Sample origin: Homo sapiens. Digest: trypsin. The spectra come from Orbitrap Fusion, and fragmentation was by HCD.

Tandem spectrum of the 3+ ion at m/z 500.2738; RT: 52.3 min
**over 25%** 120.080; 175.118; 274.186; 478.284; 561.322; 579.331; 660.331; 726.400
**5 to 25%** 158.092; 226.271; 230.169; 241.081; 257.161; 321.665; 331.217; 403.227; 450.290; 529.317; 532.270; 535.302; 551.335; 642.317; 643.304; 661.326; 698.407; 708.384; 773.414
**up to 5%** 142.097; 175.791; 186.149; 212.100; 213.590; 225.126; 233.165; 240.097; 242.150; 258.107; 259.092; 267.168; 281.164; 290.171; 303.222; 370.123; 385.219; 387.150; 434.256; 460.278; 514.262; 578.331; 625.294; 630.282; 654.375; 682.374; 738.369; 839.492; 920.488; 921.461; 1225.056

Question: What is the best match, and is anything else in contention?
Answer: [TMT6plex]-TFTFLQEEVR, near certain, 99%

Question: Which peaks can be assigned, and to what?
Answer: 175.118 -> y1, 274.186 -> y2, 403.227 -> y3, 532.270 -> y4, 660.331 -> y5, 773.414 -> y6, 920.488 -> y7, 331.217 -> b1, 478.284 -> b2, 579.331 -> b3, 726.400 -> b4, 839.492 -> b5, 158.092 -> y1-NH3, 257.161 -> y2-NH3, 385.219 -> y3-H2O, 514.262 -> y4-H2O, 642.317 -> y5-H2O, 643.304 -> y5-NH3, 321.665 -> y5-H2O++, 460.278 -> b2-H2O, 561.322 -> b3-H2O, 708.384 -> b4-H2O, 303.222 -> a1, 450.290 -> a2, 551.335 -> a3, 698.407 -> a4, 240.097 -> QE-H2O internal, 241.081 -> EE-H2O internal, 242.150 -> LQ internal, 258.107 -> QE internal, 259.092 -> EE internal, 387.150 -> QEE internal, 120.080 -> imm F, 230.169 -> whole tag

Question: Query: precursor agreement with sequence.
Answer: The calculated value is m/z 500.2750, and the resulting error is -2.3 ppm.

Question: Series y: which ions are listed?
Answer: y1, y2, y3, y4, y5, y6 and y7.

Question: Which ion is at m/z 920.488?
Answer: Assignment for m/z 920.488: y7, i.e. the last 7 residues (FLQEEVR), charge 1+.